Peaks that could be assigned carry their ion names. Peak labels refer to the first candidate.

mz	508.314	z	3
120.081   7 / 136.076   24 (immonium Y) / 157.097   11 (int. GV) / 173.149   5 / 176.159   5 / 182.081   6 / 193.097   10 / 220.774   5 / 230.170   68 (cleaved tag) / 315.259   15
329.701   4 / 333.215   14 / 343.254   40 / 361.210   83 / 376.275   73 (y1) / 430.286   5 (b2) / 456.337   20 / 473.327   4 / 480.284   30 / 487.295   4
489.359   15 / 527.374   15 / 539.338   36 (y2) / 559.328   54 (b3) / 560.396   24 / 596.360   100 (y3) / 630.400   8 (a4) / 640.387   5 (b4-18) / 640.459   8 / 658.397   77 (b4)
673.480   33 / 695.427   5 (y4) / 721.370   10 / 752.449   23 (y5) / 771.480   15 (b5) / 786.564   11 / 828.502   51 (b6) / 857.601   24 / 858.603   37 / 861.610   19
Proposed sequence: [TMT6plex]-SLEVIGVGYK[TMT6plex], probability 0.98
PTMs: a TMT 6/10/11-plex tag on the N-terminus and a TMT 6/10/11-plex tag on K10
Theoretical neutral mass: 1521.9172 Da
Bonds covered: 8 of 9
Organism: Oceanidesulfovibrio marinus
Measured neutral mass: 1521.920 Da
Order taken from the database: S1-L2

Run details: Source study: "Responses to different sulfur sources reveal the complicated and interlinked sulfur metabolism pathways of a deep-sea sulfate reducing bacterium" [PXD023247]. The biological material was derived from Oceanidesulfovibrio marinus. Peptides were generated by digestion with trypsin. Fragment spectra were generated by HCD and measured on Q Exactive Plus.